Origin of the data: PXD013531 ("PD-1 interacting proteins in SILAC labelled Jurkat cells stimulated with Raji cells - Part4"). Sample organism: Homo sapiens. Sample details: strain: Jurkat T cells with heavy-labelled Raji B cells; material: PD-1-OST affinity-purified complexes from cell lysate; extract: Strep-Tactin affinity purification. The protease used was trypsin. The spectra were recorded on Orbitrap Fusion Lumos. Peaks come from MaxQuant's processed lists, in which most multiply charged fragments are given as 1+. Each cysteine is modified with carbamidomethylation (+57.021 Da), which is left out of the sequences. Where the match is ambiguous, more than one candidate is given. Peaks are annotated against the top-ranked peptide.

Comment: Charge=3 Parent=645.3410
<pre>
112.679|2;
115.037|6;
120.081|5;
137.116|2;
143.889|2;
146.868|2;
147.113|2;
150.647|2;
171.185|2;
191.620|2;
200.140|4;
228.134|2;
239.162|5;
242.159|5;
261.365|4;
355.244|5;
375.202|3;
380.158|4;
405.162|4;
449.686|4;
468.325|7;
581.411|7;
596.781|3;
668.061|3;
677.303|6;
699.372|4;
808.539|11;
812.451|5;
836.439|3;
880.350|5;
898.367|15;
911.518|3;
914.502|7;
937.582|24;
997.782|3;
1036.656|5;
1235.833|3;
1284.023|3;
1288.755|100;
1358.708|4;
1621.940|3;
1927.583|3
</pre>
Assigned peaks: 137.12 [y1-H2O+], 242.16 [y2+], 355.24 [y3+], 405.16 [b8-H2O++], 449.69 [b9++], 468.33 [y4+], 581.41 [y5+], 677.30 [b13++], 808.54 [y7+], 880.35 [b9-H2O+], 898.37 [b9+], 937.58 [y8+], 1036.66 [y9+]
Candidate sequences:
  SNHSAQDSAVENLLLLSK(+8.01)	90%
Mods: a heavy SILAC label on K18
Calculated mass: 1932.9996 Da
Precursor error: +0.8 ppm
Intensity explained: 34%
Backbone bonds with an ion: 7 of 17
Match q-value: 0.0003
Protein's organism: Homo sapiens
Measured neutral mass: 1933.001 Da
Order not shown by the fragments: S1-A9, N12-L13, S17-K18